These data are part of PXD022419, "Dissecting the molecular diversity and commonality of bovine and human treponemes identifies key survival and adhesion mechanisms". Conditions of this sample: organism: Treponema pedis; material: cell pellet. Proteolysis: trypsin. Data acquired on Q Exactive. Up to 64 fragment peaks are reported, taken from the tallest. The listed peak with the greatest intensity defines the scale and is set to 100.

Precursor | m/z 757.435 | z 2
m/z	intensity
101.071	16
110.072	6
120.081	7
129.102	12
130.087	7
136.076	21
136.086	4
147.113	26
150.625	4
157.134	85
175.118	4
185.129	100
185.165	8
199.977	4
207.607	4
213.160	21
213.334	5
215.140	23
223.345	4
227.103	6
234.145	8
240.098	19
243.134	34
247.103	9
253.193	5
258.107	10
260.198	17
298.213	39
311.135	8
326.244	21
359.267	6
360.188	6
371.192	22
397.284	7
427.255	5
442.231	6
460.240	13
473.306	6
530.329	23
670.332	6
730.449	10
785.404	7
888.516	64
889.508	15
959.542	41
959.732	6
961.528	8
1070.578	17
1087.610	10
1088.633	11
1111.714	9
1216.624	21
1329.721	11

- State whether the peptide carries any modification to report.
  No, none to report.

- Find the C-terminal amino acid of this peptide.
  Lysine, written K.

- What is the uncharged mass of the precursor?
  Mass (neutral) 1512.855 Da, computed as (m/z − 1.00728) × 2.

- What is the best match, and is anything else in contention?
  {"AILEQAGTSLGNVIK": "99%"}

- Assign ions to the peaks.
  101.071 [imm(Q)], 129.102 [y_1-18], 130.087 [y_1-17], 147.113 [y_1], 157.134 [a_2], 185.129 [b_2], 185.165 [int VI-28], 213.160 [int VI], 215.140 [int LE-28], 240.098 [int EQ-18], 243.134 [int LE], 258.107 [int EQ], 260.198 [y_2], 298.213 [b_3], 359.267 [y_3], 371.192 [int LEQ], 427.255 [b_4], 442.231 [int LEQA], 473.306 [y_4], 530.329 [y_5], 730.449 [y_7], 888.516 [y_9], 959.542 [y_10], 1070.578 [y_11-17], 1087.610 [y_11]

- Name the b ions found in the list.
  b2, b3 and b4.

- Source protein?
  Endoribonuclease L-PSP (TPE_0422, S5ZY40, Treponema pedis), residues 59 to 73.

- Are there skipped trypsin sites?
  Zero.